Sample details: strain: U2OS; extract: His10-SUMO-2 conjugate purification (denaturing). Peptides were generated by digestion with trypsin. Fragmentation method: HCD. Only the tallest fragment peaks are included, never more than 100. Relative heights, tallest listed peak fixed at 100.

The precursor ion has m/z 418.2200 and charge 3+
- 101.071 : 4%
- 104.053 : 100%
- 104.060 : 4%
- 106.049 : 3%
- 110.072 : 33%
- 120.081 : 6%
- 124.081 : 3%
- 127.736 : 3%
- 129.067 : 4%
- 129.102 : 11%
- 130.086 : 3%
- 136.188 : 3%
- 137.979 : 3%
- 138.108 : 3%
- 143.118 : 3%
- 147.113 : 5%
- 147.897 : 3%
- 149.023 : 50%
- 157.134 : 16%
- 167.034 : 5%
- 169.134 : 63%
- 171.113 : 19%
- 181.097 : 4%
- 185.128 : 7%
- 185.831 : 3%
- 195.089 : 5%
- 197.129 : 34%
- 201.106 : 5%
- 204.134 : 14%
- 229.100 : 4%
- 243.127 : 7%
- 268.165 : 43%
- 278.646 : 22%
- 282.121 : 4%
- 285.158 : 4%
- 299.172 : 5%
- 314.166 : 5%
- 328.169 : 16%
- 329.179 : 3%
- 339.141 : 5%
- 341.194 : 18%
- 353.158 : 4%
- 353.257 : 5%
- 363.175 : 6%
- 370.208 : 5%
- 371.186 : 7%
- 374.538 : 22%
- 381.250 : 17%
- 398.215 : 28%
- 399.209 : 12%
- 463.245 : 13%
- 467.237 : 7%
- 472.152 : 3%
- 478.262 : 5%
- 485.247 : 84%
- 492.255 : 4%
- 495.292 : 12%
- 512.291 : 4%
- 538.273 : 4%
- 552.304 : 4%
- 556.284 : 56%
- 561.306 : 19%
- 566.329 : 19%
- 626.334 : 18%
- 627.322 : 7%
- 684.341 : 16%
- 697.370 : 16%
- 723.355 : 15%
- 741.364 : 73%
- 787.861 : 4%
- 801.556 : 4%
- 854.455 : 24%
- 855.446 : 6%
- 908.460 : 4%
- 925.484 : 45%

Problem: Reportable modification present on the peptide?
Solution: None.

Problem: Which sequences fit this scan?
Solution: MPVALGGAASGHGK (prob. 0.99)

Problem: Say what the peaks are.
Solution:
internal-GA-CO	101.071
imm. M	104.053
imm. H	110.072
internal-GA	129.067
y1-H2O	129.102
y1-NH3	130.086
internal-VA-CO	143.118
y1	147.113
internal-AL-CO	157.134
internal-PV-CO	169.134
internal-VA	171.113
internal-AL	185.128
internal-GH	195.089
internal-PV	197.129
a2	201.106
y2	204.134
b2	229.100
y5^2+	243.127
internal-PVA	268.165
y6^2+	278.646
internal-SGH	282.121
internal-ALGG	299.172
y7^2+	314.166
b3	328.169
internal-SGHG	339.141
y3	341.194
internal-ASGH	353.158
y9^2+	371.186
y13^3+	374.538
internal-PVAL	381.250
y4	398.215
b4	399.209
y11^2+	463.245
y5-H2O	467.237
y5	485.247
internal-PVALGG	495.292
b5	512.291
y6-H2O	538.273
y13-H2O^2+	552.304
y6	556.284
y13^2+	561.306
b7	626.334
y7	627.322
y8	684.341
b8	697.370
y9-H2O	723.355
y9	741.364
y10	854.455
b10	855.446
y11-NH3	908.460
y11	925.484